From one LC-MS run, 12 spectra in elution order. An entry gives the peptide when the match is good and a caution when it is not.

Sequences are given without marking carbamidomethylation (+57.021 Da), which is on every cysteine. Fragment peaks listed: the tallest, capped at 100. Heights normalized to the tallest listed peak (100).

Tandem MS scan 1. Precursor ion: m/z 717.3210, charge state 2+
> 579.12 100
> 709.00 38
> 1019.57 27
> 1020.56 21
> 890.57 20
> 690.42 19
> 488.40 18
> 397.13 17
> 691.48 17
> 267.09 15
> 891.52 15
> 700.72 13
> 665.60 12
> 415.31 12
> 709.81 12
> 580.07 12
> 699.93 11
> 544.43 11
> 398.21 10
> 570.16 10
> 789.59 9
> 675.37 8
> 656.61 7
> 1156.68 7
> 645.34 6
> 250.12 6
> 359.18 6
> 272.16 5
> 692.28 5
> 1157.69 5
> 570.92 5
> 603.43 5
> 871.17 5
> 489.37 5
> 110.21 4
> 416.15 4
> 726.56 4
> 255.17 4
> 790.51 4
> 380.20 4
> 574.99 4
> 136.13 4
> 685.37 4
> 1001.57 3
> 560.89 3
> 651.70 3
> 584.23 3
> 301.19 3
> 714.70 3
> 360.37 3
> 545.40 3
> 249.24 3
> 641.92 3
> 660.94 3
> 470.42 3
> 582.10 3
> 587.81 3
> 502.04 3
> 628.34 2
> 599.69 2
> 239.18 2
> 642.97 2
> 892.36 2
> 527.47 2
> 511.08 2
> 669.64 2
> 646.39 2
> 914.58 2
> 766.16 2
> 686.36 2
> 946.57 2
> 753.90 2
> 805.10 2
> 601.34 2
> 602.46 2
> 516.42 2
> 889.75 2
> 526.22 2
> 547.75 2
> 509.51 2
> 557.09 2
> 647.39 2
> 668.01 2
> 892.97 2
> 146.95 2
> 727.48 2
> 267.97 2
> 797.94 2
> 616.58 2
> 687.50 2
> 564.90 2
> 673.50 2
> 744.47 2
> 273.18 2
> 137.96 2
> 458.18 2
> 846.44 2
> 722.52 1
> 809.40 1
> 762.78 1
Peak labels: 272.16 (y2) | 488.40 (y4) | 603.43 (y5) | 690.42 (y6) | 789.59 (y7) | 890.57 (y8) | 1019.57 (y9) | 1156.68 (y10) | 579.12 (y10 2+) | 415.31 (b3) | 544.43 (b4) | 645.34 (b5) | 744.47 (b6) | 946.57 (b8) | 470.42 (y4-H2O) | 1001.57 (y9-H2O) | 628.34 (b5-NH3) | 110.21 (H immonium) | 136.13 (Y immonium) | 416.15 (b3 iso1) | 489.37 (y4 iso1) | 545.40 (b4 iso1) | 646.39 (b5 iso1) | 790.51 (y7 iso1) | 1020.56 (y9 iso1) | 1157.69 (y10 iso1)
Best candidate: NYHETVSDESPR [99%]

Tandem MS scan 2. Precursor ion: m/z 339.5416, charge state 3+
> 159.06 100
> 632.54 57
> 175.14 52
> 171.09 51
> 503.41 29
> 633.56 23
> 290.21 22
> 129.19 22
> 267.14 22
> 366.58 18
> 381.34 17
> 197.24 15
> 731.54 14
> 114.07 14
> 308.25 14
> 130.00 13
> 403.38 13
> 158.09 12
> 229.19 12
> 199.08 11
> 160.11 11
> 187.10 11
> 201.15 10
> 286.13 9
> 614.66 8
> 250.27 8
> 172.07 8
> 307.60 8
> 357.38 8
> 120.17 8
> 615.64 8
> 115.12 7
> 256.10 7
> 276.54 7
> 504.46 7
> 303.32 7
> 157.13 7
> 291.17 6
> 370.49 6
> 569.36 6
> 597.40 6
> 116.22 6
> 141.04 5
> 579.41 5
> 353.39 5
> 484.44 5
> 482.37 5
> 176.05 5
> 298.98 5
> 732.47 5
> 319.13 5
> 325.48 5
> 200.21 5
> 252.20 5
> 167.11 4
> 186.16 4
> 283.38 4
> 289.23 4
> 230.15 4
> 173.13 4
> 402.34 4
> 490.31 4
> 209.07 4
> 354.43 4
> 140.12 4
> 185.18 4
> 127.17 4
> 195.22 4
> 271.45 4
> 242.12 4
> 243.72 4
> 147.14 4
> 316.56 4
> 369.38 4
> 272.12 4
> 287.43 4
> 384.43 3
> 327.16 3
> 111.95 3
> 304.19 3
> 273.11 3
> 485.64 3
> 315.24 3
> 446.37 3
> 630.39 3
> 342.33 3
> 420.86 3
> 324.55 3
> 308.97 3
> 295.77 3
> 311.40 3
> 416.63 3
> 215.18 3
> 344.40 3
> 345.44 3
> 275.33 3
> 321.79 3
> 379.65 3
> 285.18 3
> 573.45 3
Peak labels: 175.14 (y1) | 303.32 (y2) | 402.34 (y3) | 503.41 (y4) | 632.54 (y5) | 731.54 (y6) | 366.58 (y6 2+) | 187.10 (b2) | 286.13 (b3) | 158.09 (y1-NH3) | 159.06 (a2) | 504.46 (y4 iso1) | 633.56 (y5 iso1) | 732.47 (y6 iso1)
Best candidate: SVVVETVKR [99%]

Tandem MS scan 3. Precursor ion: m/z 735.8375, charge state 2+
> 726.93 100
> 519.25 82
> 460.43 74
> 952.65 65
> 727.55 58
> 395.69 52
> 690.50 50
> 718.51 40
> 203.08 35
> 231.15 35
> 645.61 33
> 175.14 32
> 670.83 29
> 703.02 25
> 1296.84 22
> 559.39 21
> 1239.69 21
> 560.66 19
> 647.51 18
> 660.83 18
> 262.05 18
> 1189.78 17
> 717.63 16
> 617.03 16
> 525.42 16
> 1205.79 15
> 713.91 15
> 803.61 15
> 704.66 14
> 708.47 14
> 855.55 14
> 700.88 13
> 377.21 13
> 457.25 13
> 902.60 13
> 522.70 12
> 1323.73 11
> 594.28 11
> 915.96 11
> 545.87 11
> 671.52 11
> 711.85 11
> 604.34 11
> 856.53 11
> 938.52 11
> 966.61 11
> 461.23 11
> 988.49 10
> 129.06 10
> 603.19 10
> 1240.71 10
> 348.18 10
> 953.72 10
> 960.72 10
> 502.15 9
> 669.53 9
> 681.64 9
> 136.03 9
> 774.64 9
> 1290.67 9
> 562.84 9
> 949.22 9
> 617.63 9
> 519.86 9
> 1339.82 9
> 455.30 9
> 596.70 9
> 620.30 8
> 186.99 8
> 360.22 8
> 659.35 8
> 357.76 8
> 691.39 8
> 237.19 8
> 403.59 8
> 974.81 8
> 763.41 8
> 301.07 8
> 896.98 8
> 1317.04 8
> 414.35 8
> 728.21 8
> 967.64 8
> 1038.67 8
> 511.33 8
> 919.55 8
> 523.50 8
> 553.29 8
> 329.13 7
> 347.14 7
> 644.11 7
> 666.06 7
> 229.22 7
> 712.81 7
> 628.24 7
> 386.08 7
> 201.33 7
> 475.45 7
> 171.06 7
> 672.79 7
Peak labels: 175.14 (y1) | 519.25 (y4) | 395.69 (y6 2+) | 919.55 (y7) | 460.43 (y7 2+) | 952.65 (b8) | 1296.84 (b11) | 1290.67 (y11-NH3) | 645.61 (y11-H2O 2+) | 237.19 (a2) | 726.93 (parent-H2O 2+) | 953.72 (b8 iso1)
Best candidate: YTSAEERDALCR [70%]

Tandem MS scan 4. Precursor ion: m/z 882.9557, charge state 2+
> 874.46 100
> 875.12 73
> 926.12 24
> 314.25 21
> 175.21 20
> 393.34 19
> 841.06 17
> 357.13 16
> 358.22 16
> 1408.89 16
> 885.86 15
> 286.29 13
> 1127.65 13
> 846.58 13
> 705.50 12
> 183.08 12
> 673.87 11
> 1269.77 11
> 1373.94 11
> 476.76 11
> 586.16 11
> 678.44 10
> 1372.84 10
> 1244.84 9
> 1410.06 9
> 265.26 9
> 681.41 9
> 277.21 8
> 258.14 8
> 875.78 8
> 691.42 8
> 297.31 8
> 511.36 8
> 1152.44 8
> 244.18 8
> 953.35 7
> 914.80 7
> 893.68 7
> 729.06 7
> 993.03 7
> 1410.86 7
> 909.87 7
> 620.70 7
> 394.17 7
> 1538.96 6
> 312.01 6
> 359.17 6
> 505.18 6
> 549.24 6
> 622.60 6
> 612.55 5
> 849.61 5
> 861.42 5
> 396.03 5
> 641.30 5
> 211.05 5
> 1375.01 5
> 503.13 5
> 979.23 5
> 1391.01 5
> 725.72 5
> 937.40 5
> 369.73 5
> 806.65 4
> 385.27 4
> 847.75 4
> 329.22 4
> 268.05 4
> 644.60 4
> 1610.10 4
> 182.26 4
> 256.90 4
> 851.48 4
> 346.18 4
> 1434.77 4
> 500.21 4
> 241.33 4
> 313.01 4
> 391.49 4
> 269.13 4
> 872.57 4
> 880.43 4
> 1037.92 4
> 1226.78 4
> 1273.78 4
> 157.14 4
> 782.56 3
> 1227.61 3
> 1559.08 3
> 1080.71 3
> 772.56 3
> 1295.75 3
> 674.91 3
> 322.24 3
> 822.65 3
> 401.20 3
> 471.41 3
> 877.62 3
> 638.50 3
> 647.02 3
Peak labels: 175.21 (y1) | 393.34 (y3) | 1408.89 (y12) | 357.13 (b3) | 511.36 (b5) | 851.48 (b8) | 476.76 (b9 2+) | 1080.71 (b10) | 1372.84 (b12) | 157.14 (y1-H2O) | 1226.78 (b11-NH3) | 329.22 (a3) | 394.17 (y3 iso1) | 1227.61 (b11-NH3 iso1) | 1410.06 (y12 iso1)
Best candidate: RAEPGQLVTQYEFAR [98%]

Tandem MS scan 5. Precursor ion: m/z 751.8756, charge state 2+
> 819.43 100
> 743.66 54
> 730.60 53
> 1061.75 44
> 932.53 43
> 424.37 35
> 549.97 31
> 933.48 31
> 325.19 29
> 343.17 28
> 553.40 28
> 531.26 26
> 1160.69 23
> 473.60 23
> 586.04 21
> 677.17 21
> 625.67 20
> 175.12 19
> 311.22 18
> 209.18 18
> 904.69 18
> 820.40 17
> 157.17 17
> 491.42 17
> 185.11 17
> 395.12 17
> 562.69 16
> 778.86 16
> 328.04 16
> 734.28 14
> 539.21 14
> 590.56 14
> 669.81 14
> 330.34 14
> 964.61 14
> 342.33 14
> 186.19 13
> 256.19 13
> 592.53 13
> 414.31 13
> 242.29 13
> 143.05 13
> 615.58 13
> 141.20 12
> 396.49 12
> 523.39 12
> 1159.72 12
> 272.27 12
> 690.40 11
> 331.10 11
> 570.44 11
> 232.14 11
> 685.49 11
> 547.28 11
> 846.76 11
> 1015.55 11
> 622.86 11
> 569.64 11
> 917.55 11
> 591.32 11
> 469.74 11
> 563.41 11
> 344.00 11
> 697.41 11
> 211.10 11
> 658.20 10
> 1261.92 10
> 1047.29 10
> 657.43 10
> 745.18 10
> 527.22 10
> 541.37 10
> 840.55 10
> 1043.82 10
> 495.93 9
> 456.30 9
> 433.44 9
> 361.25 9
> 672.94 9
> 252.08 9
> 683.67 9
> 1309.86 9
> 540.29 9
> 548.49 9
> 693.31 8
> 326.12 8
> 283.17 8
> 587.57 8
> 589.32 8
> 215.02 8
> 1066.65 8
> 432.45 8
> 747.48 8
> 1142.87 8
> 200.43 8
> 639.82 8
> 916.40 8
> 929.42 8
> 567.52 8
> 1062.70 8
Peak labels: 175.12 (y1) | 232.14 (y2) | 361.25 (y3) | 432.45 (y4) | 547.28 (y5) | 819.43 (y8) | 932.53 (y9) | 1061.75 (y10) | 1160.69 (y11) | 242.29 (b3) | 343.17 (b4) | 157.17 (y1-H2O) | 325.19 (b4-H2O) | 424.37 (b5-H2O) | 553.40 (b6-H2O) | 414.31 (a5 or y4-H2O) | 820.40 (y8 iso1) | 933.48 (y9 iso1) | 1062.70 (y10 iso1)
Best candidate: AGLTVEIGNTDAEGR [99%]

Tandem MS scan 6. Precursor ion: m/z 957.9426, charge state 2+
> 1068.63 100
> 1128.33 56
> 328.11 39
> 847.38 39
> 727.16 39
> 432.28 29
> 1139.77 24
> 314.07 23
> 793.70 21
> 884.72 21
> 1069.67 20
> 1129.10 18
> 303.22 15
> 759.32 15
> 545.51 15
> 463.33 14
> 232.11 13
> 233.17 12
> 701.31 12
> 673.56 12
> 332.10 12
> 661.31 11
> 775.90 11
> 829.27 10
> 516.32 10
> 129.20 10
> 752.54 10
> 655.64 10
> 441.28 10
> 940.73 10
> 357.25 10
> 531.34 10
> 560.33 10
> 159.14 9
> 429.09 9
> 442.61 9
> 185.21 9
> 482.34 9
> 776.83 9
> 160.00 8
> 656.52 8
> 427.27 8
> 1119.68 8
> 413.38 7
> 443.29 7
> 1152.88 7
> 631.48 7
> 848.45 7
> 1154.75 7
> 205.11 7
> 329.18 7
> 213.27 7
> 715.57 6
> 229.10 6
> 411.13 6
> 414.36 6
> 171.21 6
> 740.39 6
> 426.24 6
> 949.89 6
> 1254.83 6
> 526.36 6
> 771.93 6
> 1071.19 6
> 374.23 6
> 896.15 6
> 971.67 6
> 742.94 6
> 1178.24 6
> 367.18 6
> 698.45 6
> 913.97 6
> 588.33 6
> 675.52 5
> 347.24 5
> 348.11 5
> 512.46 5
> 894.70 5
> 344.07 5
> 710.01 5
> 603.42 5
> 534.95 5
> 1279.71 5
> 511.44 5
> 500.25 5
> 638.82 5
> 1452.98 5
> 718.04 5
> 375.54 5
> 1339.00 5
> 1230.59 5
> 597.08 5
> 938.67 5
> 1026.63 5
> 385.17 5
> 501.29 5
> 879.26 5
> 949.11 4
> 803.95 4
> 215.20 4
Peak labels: 232.11 (y2) | 303.22 (y3) | 432.28 (y4) | 545.51 (y5) | 884.72 (y8) | 971.67 (y9) | 1068.63 (y10) | 534.95 (y10 2+) | 1139.77 (y11) | 1254.83 (y12) | 1452.98 (y14) | 727.16 (y14 2+) | 463.33 (b4) | 560.33 (b5) | 661.31 (b6) | 847.38 (b8) | 1128.33 (b11) | 829.27 (b8-H2O) | 205.11 (a2) | 949.11 (parent-H2O 2+) | 848.45 (b8 iso1) | 1069.67 (y10 iso1)
Best candidate: MTDDPTDAPSPELLEAGR [99%]

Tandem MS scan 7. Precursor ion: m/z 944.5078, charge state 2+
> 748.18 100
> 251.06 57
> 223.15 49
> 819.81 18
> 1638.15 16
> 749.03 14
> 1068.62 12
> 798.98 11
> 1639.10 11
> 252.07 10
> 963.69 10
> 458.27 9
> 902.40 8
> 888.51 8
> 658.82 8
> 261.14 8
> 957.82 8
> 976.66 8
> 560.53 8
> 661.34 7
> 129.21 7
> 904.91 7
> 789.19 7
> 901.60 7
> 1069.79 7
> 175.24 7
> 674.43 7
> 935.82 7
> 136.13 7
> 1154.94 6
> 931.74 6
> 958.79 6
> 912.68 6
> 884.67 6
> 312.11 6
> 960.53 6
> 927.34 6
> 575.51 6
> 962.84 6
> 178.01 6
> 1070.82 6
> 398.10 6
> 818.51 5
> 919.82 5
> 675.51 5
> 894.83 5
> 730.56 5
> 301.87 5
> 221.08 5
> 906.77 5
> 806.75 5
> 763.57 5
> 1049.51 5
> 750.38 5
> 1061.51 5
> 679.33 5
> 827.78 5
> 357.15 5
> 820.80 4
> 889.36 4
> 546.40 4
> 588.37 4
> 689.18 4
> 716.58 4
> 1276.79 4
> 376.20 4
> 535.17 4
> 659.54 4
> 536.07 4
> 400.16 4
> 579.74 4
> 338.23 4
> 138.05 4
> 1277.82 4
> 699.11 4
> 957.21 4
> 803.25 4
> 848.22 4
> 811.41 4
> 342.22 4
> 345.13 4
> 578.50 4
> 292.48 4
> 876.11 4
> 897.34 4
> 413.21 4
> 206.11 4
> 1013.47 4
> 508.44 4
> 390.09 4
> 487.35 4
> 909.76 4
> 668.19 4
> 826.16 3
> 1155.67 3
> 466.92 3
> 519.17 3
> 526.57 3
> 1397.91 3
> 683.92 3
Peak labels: 175.24 (y1) | 659.54 (y6) | 716.58 (y7) | 1061.51 (y10) | 1276.79 (y12) | 1638.15 (y15) | 819.81 (y15 2+) | 251.06 (b2) | 1155.67 (b10-NH3) | 223.15 (a2) | 136.13 (Y immonium) | 1277.82 (y12 iso1) | 1639.10 (y15 iso1)
Best candidate: HLPYTNTVVFGGVNITR [98%]

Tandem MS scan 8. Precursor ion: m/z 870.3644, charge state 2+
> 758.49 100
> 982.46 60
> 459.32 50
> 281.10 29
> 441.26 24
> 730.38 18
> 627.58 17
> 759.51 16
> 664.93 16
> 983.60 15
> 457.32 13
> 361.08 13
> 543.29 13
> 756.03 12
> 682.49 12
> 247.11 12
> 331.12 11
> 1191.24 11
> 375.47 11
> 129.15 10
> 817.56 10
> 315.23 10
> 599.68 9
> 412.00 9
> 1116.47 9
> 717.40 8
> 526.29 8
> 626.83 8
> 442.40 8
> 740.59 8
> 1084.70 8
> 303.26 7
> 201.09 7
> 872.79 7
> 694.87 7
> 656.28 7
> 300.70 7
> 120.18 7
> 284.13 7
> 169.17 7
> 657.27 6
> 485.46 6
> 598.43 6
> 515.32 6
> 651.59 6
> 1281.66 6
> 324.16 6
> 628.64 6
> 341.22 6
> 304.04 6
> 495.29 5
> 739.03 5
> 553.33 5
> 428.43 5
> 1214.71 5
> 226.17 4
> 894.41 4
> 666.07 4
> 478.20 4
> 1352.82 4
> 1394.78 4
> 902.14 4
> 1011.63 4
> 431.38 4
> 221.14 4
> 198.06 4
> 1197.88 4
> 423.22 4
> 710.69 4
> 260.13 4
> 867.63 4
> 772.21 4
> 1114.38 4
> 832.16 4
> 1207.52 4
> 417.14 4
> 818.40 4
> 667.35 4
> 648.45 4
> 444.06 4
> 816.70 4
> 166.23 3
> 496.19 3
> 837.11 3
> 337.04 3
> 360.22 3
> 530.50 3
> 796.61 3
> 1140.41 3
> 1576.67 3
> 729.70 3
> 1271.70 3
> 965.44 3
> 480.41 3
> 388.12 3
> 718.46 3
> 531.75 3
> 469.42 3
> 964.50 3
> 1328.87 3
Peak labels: 166.23 (y1) | 281.10 (y2) | 412.00 (y3) | 469.42 (y4) | 526.29 (y5) | 982.46 (y11) | 1281.66 (y14) | 331.12 (b3) | 388.12 (b4) | 459.32 (b5) | 627.58 (b7) | 758.49 (b8) | 1214.71 (b14) | 1271.70 (b15) | 664.93 (b16 2+) | 964.50 (y11-H2O) | 226.17 (b2-H2O) | 441.26 (b5-H2O) | 894.41 (b10-H2O) | 303.26 (a3) | 360.22 (a4) | 431.38 (a5) | 730.38 (a8 or b17 2+) | 120.18 (F immonium) | 628.64 (b7 iso1) | 759.51 (b8 iso1) | 983.60 (y11 iso1)
Best candidate: KDSGAPAMPGGGGMGGMDF [99%]

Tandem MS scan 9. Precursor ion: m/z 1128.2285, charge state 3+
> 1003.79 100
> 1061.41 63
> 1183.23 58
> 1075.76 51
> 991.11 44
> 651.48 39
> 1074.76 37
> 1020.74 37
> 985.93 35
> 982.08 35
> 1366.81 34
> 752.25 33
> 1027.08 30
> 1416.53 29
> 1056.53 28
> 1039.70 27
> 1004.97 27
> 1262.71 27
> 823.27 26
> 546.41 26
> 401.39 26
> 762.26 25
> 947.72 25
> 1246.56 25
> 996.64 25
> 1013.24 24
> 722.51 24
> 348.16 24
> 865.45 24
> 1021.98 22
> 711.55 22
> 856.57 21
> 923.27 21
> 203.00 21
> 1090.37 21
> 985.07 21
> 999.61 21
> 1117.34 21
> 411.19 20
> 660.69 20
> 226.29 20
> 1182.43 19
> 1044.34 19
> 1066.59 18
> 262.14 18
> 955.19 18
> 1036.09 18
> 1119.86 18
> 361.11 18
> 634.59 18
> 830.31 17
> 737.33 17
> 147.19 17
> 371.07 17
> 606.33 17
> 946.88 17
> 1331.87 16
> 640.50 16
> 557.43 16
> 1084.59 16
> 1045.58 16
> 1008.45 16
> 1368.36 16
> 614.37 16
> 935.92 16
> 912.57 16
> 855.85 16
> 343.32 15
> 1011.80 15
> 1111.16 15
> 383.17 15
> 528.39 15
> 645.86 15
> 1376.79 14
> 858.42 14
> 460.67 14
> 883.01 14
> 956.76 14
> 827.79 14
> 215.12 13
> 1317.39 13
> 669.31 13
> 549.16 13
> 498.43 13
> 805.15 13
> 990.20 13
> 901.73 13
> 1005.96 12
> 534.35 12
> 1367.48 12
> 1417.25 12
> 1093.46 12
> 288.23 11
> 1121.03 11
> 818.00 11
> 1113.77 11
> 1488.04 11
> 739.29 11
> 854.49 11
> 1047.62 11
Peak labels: 361.11 (y3) | 1020.74 (y10) | 1262.71 (y13) | 912.57 (y18 2+) | 1246.56 (y24 2+) | 1366.81 (y27 2+) | 1416.53 (y28 2+) | 651.48 (b6) | 722.51 (b7) | 752.25 (b14 2+) | 1061.41 (b20 2+) | 1182.43 (b23 2+) | 343.32 (y3-H2O) | 923.27 (b18 2+ or y9)
Best candidate: STLLHVAGLLERPDGGEVYIGGQPTAGMSDGER [90%]

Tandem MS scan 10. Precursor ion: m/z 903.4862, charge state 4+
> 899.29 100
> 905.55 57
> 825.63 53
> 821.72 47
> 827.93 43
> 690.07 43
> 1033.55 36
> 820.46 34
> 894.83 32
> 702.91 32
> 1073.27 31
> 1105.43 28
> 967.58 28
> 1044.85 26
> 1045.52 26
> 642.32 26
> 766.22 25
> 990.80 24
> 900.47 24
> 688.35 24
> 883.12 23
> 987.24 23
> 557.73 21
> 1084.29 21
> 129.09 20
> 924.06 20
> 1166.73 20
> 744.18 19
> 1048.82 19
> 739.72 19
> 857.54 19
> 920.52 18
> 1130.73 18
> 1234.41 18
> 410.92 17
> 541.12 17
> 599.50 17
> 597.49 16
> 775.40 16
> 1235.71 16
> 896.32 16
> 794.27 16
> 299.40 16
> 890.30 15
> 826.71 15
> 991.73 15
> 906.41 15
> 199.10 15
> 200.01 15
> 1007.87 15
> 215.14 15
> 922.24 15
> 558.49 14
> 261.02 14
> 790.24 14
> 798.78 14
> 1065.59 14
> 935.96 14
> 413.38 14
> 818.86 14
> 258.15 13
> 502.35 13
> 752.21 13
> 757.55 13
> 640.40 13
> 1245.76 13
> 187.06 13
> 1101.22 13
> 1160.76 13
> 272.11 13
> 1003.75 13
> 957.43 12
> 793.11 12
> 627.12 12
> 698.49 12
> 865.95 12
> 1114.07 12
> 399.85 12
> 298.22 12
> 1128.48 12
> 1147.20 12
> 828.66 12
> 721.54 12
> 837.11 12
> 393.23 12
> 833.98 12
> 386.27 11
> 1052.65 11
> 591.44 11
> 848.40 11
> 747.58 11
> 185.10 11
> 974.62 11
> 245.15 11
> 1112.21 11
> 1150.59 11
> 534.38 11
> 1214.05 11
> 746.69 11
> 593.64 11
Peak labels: 272.11 (y2) | 599.50 (y5) | 825.63 (y7) | 1073.27 (y9) | 1130.73 (y10) | 1245.76 (y11) | 987.24 (y18 2+) | 1044.85 (y19 2+) | 1033.55 (y28 3+) | 386.27 (b4) | 642.32 (b6) | 698.49 (b13 2+) | 848.40 (b16 2+) | 905.55 (b17 2+) | 1084.29 (b20 2+) | 827.93 (b23 3+) | 1150.59 (b11-NH3) | 899.29 (parent-H2O 4+) | 826.71 (y7 iso1)
Best candidate: VAQSQKPLEVSIDKDGNPFIAKDGFTPETILPR [99%]

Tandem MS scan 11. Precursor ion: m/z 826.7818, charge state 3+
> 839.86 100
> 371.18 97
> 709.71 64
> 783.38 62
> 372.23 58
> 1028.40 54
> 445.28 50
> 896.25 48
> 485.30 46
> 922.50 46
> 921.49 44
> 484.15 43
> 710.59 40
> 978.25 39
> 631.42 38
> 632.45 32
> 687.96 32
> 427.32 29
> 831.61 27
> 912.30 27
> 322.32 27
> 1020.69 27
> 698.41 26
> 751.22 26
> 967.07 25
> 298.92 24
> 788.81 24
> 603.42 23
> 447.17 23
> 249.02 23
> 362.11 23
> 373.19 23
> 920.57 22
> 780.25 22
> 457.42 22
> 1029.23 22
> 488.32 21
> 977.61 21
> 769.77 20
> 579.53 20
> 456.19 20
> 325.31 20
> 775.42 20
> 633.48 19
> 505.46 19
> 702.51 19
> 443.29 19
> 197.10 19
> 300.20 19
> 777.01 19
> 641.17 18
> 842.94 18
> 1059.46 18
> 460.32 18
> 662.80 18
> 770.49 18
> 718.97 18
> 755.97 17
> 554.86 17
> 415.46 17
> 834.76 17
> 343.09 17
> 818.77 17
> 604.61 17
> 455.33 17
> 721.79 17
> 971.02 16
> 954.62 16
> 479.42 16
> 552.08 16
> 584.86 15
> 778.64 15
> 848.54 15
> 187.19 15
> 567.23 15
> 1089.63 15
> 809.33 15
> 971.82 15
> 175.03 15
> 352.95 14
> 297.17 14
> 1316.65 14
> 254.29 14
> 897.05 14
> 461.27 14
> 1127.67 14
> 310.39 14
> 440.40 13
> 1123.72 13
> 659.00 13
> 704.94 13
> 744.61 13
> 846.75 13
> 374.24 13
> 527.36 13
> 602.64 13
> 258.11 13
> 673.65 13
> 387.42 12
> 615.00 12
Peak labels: 175.03 (y1) | 457.42 (y4) | 603.42 (y11 2+) | 709.71 (y13 2+) | 839.86 (y15 2+) | 896.25 (y16 2+) | 977.61 (y17 2+) | 1028.40 (y18 2+) | 325.31 (b4) | 783.38 (y14 2+ or b8-H2O)
Best candidate: GGIPVTYLLFPDEGHGLVRPANR [90%]

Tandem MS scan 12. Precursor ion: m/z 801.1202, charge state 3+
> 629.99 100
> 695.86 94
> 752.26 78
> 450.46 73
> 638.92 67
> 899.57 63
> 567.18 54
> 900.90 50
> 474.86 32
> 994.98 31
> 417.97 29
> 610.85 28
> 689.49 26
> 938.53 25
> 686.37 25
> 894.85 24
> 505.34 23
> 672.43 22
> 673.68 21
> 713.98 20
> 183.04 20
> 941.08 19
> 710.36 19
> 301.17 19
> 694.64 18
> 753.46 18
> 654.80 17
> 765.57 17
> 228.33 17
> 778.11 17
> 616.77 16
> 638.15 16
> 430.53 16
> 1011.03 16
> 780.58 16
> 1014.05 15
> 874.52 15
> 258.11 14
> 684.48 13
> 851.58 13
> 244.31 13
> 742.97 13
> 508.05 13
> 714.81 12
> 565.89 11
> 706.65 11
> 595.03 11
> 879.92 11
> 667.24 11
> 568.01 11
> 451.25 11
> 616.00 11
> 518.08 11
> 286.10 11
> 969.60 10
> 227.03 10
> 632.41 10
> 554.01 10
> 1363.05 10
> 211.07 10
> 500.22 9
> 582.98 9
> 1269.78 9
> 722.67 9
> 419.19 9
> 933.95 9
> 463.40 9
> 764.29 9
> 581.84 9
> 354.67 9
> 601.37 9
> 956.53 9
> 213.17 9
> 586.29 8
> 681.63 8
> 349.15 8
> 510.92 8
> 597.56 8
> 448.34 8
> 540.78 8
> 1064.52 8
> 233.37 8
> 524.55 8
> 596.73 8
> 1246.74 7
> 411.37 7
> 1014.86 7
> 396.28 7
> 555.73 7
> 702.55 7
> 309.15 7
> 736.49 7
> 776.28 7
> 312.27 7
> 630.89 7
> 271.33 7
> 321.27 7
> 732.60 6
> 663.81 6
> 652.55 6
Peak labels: 505.34 (y5) | 689.49 (y7) | 899.57 (y9) | 450.46 (y9 2+) | 1269.78 (y13) | 776.28 (y16 2+) | 233.37 (b5 2+) | 312.27 (b7 2+) | 736.49 (b8) | 851.58 (b9) | 474.86 (b10 2+) | 567.18 (b12 2+) | 638.92 (b14 2+) | 695.86 (b15 2+) | 752.26 (b16 2+) | 672.43 (y7-NH3) | 629.99 (b14-H2O 2+) | 601.37 (y6-NH3 or b13-H2O 2+)
Best candidate: KAGHAGTLDPLASGILPIALGEATK [99%]

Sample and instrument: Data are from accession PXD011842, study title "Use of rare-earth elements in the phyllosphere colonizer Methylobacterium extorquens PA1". Sampled organism(s): Methylorubrum extorquens PA1. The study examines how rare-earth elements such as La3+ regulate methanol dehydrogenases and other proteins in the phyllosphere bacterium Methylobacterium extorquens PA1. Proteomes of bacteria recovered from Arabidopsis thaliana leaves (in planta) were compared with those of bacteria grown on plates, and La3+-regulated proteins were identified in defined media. Conditions of this sample: strain: PA1; material: bacterial cells. Enzymatic digestion was performed using trypsin. Instrument: Orbitrap Fusion, HCD. The fragment scans are low resolution (about ±0.5 m/z).